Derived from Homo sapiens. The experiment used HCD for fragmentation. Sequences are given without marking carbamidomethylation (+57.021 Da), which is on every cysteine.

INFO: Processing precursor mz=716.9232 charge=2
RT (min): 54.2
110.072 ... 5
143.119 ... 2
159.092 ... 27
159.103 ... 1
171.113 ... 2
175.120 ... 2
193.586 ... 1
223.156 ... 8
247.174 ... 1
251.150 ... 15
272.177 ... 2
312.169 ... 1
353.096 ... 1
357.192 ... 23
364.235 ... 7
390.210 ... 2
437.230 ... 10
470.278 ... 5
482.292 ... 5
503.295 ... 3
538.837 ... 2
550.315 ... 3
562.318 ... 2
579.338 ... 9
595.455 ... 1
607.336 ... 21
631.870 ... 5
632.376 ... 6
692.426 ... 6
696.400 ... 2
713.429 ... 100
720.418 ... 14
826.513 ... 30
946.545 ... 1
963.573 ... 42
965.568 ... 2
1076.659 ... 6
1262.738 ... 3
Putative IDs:
#1 AVWLHIPILQSR (prob. 99%)
Calculated mass: 1431.8351 Da; Explained intensity: 97%; Bonds covered: 8 of 11; Source protein: Nucleoside diphosphate-linked moiety X motif 6 (NUDT6, P53370); Protein positions: 92-103; Taxon: Homo sapiens; Stretches of unproven order: A1-V2, P7-I8, Q10-S11
Peak labels:
110.072 ... 5 immonium H
143.119 ... 2 a2
159.092 ... 27 immonium W
159.103 ... 1 none
171.113 ... 2 b2
175.120 ... 2 y1
193.586 ... 1 none
223.156 ... 8 internal LH-CO
247.174 ... 1 none
251.150 ... 15 internal LH
272.177 ... 2 none
312.169 ... 1 none
353.096 ... 1 none
357.192 ... 23 b3
364.235 ... 7 internal LHI
390.210 ... 2 y3
437.230 ... 10 internal WLH
470.278 ... 5 b4
482.292 ... 5 y8++
503.295 ... 3 y4
538.837 ... 2 y9++
550.315 ... 3 internal WLHI
562.318 ... 2 none
579.338 ... 9 a5
595.455 ... 1 none
607.336 ... 21 b5
631.870 ... 5 y10++
632.376 ... 6 y10++ 13C
692.426 ... 6 a6
696.400 ... 2 y6-NH3
713.429 ... 100 y6
720.418 ... 14 b6
826.513 ... 30 y7
946.545 ... 1 y8-NH3
963.573 ... 42 y8
965.568 ... 2 none
1076.659 ... 6 y9
1262.738 ... 3 y10